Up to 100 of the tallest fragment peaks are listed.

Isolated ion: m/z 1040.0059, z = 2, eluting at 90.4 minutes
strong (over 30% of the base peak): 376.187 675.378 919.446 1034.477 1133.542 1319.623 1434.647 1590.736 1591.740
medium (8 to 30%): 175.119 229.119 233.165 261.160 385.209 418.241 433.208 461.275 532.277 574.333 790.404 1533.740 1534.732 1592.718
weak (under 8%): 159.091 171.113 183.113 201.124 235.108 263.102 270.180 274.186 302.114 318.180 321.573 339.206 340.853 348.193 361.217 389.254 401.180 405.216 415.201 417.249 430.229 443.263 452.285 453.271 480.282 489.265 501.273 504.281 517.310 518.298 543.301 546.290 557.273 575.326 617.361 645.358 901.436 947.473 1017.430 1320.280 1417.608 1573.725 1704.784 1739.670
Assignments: 175.119 = y1 | 274.186 = y2 | 361.217 = y3 | 418.241 = y4 | 517.310 = y5 | 574.333 = y6 | 675.378 = y7 | 790.404 = y8 | 919.446 = y9 | 1034.477 = y10 | 1133.542 = y11 | 1319.623 = y12 | 1434.647 = y13 | 1590.736 = y15 | 229.119 = b2 | 376.187 = b3 | 489.265 = b4 | 546.290 = b5 | 645.358 = b6 | 901.436 = y9-H2O | 1417.608 = y13-NH3 | 1573.725 = y15-NH3 | 201.124 = a2 | 348.193 = a3 | 461.275 = a4 | 518.298 = a5 | 617.361 = a6 | 171.113 = internal-IG | 233.165 = internal-FI-CO | 235.108 = internal-DF-CO | 261.160 = internal-FI | 263.102 = internal-DF | 270.180 = internal-IGV | 302.114 = internal-DW | 318.180 = internal-FIG | 385.209 = internal-IGVD | 401.180 = internal-VDW | 417.249 = internal-FIGV | 433.208 = internal-DFIG | 159.091 = imm(W) | 1591.740 = y15 iso1
Likeliest peptide: LDFIGVDWVDEDTGVGSVR, very high
Mods: none
Chemical formula: C92H139N23O32
Calculated monoisotopic mass: 2077.9956 Da
Precursor error: +0.8 ppm
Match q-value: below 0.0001
Protein: S-adenosyl-L-methionine-dependent methyltransferase (SMACR_06796, A0A8S8ZM04)
Precursor neutral mass: 2077.997 Da
Stretches of unproven order: L1-D2

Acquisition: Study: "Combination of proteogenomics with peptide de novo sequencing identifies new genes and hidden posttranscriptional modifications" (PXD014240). organism=Sordaria macrospora. Sample details: strain: R19027 (wild type); genotype: wild type; genome: PRJNA391581; material: mycelium; time: 7 days; medium: BMM liquid medium; method: trypsin digestion, pH 8. Digestion protease: trypsin.